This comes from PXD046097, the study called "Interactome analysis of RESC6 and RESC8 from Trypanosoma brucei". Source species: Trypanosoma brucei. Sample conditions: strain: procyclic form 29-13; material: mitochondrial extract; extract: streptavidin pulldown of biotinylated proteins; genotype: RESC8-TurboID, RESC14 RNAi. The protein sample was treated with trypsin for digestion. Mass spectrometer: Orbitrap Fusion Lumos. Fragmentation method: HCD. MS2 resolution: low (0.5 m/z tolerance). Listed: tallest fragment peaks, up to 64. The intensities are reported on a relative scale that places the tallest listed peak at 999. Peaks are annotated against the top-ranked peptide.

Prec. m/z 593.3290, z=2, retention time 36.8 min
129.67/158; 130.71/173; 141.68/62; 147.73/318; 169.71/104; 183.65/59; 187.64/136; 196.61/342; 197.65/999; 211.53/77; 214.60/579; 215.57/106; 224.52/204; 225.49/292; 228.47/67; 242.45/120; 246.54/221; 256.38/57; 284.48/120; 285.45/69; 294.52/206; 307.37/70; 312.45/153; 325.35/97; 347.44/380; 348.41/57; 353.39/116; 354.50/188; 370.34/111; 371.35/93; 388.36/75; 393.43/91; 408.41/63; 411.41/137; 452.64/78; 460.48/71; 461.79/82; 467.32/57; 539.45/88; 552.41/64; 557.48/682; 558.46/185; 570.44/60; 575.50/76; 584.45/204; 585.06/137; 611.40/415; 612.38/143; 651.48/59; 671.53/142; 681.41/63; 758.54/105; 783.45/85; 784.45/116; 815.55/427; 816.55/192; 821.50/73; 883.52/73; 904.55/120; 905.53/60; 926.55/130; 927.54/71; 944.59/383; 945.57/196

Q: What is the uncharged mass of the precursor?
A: 1184.643 Da, found by subtracting 1.00728 from the m/z and multiplying the difference by 2.

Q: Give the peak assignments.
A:
- 347.44: y3
- 408.41: y8^2+
- 460.48: y4
- 539.45: y5-H2O
- 557.48: y5
- 558.46: y5 M+1
- 584.45: p-H2O^2+
- 611.40: b6-H2O
- 671.53: y6
- 758.54: y7
- 815.55: y8
- 816.55: y8 M+1
- 821.50: b8-H2O
- 944.59: y9
- 945.57: y9 M+1

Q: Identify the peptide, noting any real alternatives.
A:
1) QLEGSNPLTVK, near certain, 99%

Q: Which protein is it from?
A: Reiske iron-sulfur protein, mitochondrial (Tb09.211.4700, Q38D40), residues 24 to 34.

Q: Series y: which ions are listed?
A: y3, y4, y5, y6, y7, y8 and y9.

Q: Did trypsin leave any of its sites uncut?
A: None were missed.

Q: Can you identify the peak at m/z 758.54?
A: mz=758.54; ion=y7; description=the last 7 residues (SNPLTVK), charge 1+